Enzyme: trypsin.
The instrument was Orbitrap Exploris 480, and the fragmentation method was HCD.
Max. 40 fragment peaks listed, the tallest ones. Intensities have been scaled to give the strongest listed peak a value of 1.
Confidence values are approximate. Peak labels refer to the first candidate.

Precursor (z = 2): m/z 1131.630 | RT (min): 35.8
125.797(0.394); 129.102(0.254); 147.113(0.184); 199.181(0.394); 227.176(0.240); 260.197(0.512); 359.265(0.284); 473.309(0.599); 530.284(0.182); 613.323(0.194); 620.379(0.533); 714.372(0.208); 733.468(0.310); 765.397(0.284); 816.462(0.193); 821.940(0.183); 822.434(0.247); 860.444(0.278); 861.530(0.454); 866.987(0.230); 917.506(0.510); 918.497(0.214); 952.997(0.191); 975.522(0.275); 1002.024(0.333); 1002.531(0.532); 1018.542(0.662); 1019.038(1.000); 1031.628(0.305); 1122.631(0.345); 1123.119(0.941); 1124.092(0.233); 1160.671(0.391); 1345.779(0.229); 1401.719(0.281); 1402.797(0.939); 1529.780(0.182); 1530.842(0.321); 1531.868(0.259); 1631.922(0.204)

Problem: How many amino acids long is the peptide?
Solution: Peptide length = 21 residues.

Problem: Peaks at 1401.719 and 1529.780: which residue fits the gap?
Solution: A residue mass of 128.059, that of glutamine (Q), matches the observed gap of 128.061.

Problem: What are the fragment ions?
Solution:
m/z 129.102: y1-H2O
m/z 147.113: y1
m/z 199.181: a2
m/z 227.176: b2
m/z 260.197: y2
m/z 359.265: y3
m/z 473.309: y4
m/z 530.284: b5
m/z 613.323: b6-H2O
m/z 620.379: y5
m/z 714.372: b7-H2O
m/z 733.468: y6
m/z 765.397: b15(2+)
m/z 816.462: y15(2+)
m/z 821.940: b16(2+)
m/z 822.434: b16(2+)+i
m/z 860.444: b8
m/z 861.530: y7
m/z 866.987: y16(2+)
m/z 917.506: y17(2+)
m/z 1002.024: b19(2+)
m/z 1002.531: b19(2+)+i
m/z 1018.542: y19(2+)
m/z 1019.038: y19(2+)+i
m/z 1031.628: y9
m/z 1122.631: parent-H2O(2+)
m/z 1123.119: parent-NH3(2+)
m/z 1160.671: y10
m/z 1345.779: y12
m/z 1401.719: b14
m/z 1402.797: y13
m/z 1529.780: b15
m/z 1631.922: y15

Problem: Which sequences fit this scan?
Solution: LISDTTTQGGKEAVQLFNVLK (prob. 0.99)